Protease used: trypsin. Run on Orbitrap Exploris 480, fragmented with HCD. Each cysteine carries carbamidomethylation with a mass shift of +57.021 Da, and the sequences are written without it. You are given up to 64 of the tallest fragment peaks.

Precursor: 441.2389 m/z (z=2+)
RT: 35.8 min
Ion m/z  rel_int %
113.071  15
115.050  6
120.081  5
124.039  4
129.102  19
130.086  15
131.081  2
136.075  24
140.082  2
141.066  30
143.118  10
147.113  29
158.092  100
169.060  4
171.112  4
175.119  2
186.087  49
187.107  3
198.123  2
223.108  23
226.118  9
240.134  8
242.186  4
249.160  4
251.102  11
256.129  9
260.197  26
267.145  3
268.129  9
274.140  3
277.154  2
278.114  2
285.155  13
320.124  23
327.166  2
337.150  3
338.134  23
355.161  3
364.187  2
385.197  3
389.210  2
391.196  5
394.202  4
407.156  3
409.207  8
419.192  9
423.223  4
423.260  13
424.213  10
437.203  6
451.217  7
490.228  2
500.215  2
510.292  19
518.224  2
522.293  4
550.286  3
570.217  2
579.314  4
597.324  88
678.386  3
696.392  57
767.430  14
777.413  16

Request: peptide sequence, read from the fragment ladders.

For the precursor at m/z 441.2389 in charge state 2+, the neutral mass is 880.463 Da.

y ions in order from the C-terminus, measured from water plus a proton (19.018):
y1 147.113: +128.095 = K
y2 260.197: +113.084 = L/I
y3 423.260: +163.063 = Y
y4 510.292: +87.032 = S
y5 597.324: +87.032 = S
y6 696.392: +99.068 = V
y7 767.430: +71.038 = A
From: last y ion; to: whole peptide (MH+); difference: 114.04 = N

With a proton (1.007) as the starting point, the b ladder from the N-terminus reads:
b2 186.087: +185.080 = perhaps A + N, or G + Q (order unknown)
b3 285.155: +99.068 = V

The matched sequence, NAVSSYIK, has a theoretical mass of 880.465 Da. The steps do not tell L from I, so the letters chosen there are not shown by the ladders.

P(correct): 99%
Fragment matches:
158.092  a2
597.324  y5
696.392  y6
186.087  b2
147.113  y1
260.197  y2
136.075  Y immonium
223.108  int SY-CO
338.134  int SSY
320.124  int SSY-H2O
510.292  y4
129.102  y1-H2O
130.086  y1-NH3
767.430  y7
285.155  b3
423.260  y3
251.102  int SY
143.118  int AV-CO
268.129  b3-NH3
256.129  int VSS-H2O
451.217  int SSYI
437.203  int VSSY
249.160  int YI-CO
169.060  b2-NH3
579.314  y5-H2O
171.112  int AV
242.186  y2-H2O
274.140  int VSS
267.145  b3-H2O
187.107  int VS
355.161  b4-NH3
678.386  y6-H2O
364.187  int SYI
277.154  int YI